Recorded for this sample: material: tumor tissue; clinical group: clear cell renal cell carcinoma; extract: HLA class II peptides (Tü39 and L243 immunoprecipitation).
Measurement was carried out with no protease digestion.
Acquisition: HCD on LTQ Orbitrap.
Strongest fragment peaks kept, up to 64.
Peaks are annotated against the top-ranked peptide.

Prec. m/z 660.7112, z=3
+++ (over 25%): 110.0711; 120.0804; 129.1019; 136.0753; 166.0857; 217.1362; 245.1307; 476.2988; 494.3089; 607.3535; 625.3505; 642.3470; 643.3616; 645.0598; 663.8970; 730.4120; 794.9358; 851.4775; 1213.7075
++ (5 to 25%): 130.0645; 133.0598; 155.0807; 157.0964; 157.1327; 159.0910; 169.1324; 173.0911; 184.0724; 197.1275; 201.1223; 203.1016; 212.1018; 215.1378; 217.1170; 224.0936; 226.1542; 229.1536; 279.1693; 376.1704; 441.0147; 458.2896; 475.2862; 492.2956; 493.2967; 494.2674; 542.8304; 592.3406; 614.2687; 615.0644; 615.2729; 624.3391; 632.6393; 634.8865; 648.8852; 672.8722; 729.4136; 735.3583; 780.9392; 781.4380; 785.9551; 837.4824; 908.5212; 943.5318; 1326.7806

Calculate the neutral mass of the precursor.
The neutral mass is 1979.112 Da, from (m/z − 1.00728) × 3.

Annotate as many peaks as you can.
120.0804  imm(F)
136.0753  imm(Y)
166.0857  y1+
217.1362  a2+
245.1307  b2+
279.1693  y2+
376.1704  b3+
592.3406  b10++
648.8852  b11++
729.4136  b6+
730.4120  b12++
794.9358  b13++
851.4775  b14++

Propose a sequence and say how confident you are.
MLMPKKNRIAIYELLF (secure)

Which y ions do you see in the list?
y1 and y2.

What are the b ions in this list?
b2, b3, b6, b10, b11, b12, b13 and b14.

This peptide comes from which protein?
Small ribosomal subunit protein eS10 (RPS10, P46783), residues 1 to 16.

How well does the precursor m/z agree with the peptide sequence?
theoretical_mz=660.7106; error=+0.9 ppm.